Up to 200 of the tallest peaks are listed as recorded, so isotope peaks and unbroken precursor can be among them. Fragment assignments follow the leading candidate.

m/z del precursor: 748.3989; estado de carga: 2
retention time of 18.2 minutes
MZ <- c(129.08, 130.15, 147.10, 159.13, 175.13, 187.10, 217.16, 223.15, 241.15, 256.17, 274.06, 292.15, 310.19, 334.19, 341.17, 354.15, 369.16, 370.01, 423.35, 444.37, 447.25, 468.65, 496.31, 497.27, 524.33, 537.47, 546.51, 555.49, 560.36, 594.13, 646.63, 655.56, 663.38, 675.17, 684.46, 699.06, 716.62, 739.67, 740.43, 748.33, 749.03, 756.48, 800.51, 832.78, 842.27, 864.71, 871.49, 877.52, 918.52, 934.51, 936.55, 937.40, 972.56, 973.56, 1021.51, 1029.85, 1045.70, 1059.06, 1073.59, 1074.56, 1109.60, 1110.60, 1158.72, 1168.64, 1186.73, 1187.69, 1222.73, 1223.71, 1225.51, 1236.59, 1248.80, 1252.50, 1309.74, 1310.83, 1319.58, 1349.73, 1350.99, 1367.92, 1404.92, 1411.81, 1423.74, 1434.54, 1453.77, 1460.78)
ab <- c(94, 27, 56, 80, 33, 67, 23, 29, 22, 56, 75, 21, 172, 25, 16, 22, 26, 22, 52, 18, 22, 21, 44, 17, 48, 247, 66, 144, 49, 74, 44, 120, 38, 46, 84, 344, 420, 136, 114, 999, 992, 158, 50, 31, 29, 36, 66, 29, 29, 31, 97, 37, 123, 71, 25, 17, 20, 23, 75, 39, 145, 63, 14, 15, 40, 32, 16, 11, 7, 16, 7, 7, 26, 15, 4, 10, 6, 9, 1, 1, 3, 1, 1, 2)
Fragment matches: y1 147.10, y2 310.19, y3 423.35, y4 560.36, y6 756.48, y7 871.49, y8 972.56, y9 1109.60, y9²⁺ 555.49, y10 1222.73, y11 1309.74, y11²⁺ 655.56, b2 187.10, b3 274.06, b5 524.33, b9 936.55, b10 1073.59, b10²⁺ 537.47, b11 1186.73, b11²⁺ 594.13, b12 1349.73, y1-H2O 129.08, y2-H2O 292.15, y9-H2O²⁺ 546.51, b3-H2O 256.17, b4-H2O 369.16, b9-H2O 918.52, b11-H2O 1168.64, a2 159.13, a5 496.31, a11 1158.72, precursor-H2O²⁺ 739.67, b9 M+1 937.40, y8 M+1 973.56, b10 M+1 1074.56, y9 M+1 1110.60, b11 M+1 1187.69, y10 M+1 1223.71, y11 M+1 1310.83
Proposed peptides:
1. SVSIHTDPVHIYK - 99%
Modifications: none; Calculated monoisotopic mass: 1494.7831 Da; Share of listed intensity explained: 42%; Bond coverage: 10 of 12; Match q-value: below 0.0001; Precursor neutral mass: 1494.783 Da

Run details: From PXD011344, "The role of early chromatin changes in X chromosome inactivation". The biological material was derived from Mus musculus. Recorded for this sample: strain: TX1072 female embryonic stem cell line or derived clone; material: embryonic stem cell nuclear extract; extract: anti-FLAG immunoprecipitation, on-bead digest. Digestion: trypsin. Instrument: Orbitrap Fusion, HCD. Fragment masses are of low resolution, good to about 0.5 m/z.